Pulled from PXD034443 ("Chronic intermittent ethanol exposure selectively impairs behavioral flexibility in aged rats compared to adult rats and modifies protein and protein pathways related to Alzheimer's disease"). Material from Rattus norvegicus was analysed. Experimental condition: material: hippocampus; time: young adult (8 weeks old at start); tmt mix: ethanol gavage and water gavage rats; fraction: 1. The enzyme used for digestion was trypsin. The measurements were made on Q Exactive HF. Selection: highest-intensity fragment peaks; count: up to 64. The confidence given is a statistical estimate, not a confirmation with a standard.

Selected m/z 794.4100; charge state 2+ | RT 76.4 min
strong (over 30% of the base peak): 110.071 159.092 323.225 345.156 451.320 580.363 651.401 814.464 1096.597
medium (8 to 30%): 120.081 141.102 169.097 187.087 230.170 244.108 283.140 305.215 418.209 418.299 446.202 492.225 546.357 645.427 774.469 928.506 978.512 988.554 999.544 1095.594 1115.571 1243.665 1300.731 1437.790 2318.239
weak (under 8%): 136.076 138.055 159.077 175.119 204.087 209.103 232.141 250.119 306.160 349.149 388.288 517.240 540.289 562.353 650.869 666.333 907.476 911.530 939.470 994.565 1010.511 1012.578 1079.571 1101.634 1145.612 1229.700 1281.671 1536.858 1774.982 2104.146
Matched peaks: 451.320 = y1 +K(+304.21) | 580.363 = y2 +E | 651.401 = y3 +A | 814.464 = y4 +Y | 928.506 = y5 +N | 999.544 = y6 +A | 1096.597 = y7 +P | 1243.665 = y8 +F | 159.077 = b2 +TG | 345.156 = b3 +W | 492.225 = b4 +F | 562.353 = y2-H2O | 1079.571 = y7-NH3 | 540.289 = y7-NH3++ | 141.102 = int PA-CO | 169.097 = int PA | 244.108 = int GW | 283.140 = int PAN | 349.149 = int ANY | 446.202 = int PANY | 517.240 = int PANYA | 120.081 = imm. F | 136.076 = imm. Y | 159.092 = imm. W | 305.215 = whole tag
Interpretation: TGWFPANYAEK(+304.21)
P(correct): 99%
Could also be: -
PTMs: a TMTpro tag on K11
Formula: C69[13C]7H107N15[15N]2O20
Monoisotopic mass: 1586.8054 Da
Mass error: +0.0 ppm
Backbone bonds with an ion: 9 of 10
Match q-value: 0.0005
Protein's organism: Rattus norvegicus